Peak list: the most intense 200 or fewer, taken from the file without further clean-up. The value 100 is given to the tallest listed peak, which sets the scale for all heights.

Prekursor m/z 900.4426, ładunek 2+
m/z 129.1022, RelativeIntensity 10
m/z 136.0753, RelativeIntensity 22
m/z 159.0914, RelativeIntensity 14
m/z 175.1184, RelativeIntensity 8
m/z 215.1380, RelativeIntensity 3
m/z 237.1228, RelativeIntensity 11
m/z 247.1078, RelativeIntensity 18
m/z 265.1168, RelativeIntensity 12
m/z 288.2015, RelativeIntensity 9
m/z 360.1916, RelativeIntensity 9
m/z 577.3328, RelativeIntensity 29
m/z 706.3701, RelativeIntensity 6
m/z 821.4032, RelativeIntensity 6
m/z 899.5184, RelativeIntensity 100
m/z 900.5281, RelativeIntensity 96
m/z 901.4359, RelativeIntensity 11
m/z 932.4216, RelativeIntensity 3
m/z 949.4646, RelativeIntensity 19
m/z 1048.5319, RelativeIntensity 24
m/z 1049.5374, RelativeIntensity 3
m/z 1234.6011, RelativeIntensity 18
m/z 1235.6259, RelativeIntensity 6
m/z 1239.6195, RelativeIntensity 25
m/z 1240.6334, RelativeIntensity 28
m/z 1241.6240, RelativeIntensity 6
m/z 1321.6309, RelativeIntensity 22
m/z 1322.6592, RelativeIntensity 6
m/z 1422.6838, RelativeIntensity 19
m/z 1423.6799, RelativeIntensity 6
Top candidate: YTLTSWVQDEPFSVK (prob. 99%)
Elemental formula: C84H122N18O26; Bond coverage: 9 of 14; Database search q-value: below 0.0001; From protein: Penicillin-binding protein 1B (mrcB, Q88DY5); Taxon: Pseudomonas putida
Peak labels: y5 at 577.3328; y9 at 1048.5319; y11 at 1321.6309; Y immonium at 136.0753; y12 at 1422.6838; y8 at 949.4646; y10 at 1234.6011; b2-18 at 247.1078; W immonium at 159.0914; b2 at 265.1168; a2 at 237.1228; y1-18 at 129.1022; b3-18 at 360.1916; y6 at 706.3701; y7 at 821.4032; y12 M+1 at 1423.6799; int TL at 215.1380; y8-17 at 932.4216; y9 M+1 at 1049.5374

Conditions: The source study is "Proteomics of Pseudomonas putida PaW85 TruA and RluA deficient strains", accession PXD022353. The biological source of the sample is Pseudomonas putida KT2440. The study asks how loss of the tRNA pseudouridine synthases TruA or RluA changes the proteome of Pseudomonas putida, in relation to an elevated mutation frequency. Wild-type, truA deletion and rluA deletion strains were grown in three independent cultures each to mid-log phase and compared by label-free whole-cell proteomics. Recorded for this sample: strain: PaW85 (KT2440 isogenic); material: whole cells; genotype: rluA deletion; medium: M9 glucose + casamino acids; time: mid-log phase. The enzyme used for digestion was trypsin. The instrument in this experiment was LTQ Orbitrap XL.